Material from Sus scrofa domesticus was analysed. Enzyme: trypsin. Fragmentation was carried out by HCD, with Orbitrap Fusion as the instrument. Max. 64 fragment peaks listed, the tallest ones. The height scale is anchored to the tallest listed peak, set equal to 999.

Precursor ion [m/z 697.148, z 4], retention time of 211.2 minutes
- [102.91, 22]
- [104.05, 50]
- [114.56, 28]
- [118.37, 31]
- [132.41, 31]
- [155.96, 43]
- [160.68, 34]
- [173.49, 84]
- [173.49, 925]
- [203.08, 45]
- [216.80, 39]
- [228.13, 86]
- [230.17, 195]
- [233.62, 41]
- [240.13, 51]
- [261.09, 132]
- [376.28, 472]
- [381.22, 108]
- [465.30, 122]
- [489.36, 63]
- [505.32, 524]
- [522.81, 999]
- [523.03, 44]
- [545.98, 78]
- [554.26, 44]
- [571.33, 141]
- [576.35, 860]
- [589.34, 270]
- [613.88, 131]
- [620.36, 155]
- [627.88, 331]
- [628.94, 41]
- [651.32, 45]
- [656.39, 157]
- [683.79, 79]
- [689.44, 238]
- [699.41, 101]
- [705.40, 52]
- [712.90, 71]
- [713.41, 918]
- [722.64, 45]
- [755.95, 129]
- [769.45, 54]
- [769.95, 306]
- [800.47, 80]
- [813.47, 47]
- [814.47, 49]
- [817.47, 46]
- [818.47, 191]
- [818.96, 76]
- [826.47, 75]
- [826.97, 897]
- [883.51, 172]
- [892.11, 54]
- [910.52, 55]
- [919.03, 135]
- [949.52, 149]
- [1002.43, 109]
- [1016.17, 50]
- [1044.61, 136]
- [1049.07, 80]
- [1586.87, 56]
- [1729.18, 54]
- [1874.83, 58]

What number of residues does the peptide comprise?
Peptide length = 19 residues.

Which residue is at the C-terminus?
K, lysine.

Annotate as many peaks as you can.
376.28 y(1); 505.32 y(2); 576.35 y(3); 689.44 y(4); 949.52 y(6); 465.30 b(4)++; 1044.61 b(5); 522.81 b(5)++; 571.33 b(6)++; 627.88 b(7)++; 656.39 b(8)++; 713.41 b(9)++; 769.95 b(10)++; 826.97 b(11)++; 883.51 b(12)++; 919.03 b(13)++; 1049.07 b(15)++; 800.47 y(5)-H2O; 910.52 b(13)-NH3++; 203.08 AM internal; 228.13 NI internal; 261.09 ME internal; 104.05 M immonium; 230.17 whole tag

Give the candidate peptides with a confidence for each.
[+229.1629]-LNK[+229.1629]DDPIGNINLAMEIAEK[+229.1629] 0.99

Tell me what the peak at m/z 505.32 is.
m/z 505.32 is labelled y(2), which refers to the last 2 residues (EK), charge 1+.